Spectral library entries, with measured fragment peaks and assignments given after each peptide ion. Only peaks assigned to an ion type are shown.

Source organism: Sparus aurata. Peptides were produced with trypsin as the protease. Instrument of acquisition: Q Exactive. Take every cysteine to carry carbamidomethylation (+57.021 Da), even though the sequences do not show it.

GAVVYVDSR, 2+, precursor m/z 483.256
- mass=72.081, height=100 <V immonium>
- mass=101.071, height=8 <a2>
- mass=129.066, height=8 <b2>
- mass=136.076, height=9 <Y immonium>
- mass=158.092, height=6 <y1-NH3>
- mass=175.119, height=10 <y1>
- mass=228.134, height=35 <b3>
- mass=235.144, height=6 <internal-VY-CO>
- mass=262.150, height=30 <y2>
- mass=263.139, height=4 <internal-VY>
- mass=377.176, height=7 <y3>
- mass=639.308, height=13 <y5>
Posterior probability: 99%

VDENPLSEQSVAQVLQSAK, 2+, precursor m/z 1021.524
- mass=201.123, height=25 <y2-NH3>
- mass=298.176, height=26 <internal-PLS>
- mass=305.182, height=30 <y3>
- mass=433.240, height=47 <y4>
- mass=546.322, height=53 <y5>
- mass=645.393, height=39 <y6>
- mass=844.489, height=74 <y8>
- mass=943.558, height=39 <y9>
- mass=1030.587, height=73 <y10>
- mass=1287.688, height=59 <y12>
- mass=1374.721, height=100 <y13>
Posterior probability: 99%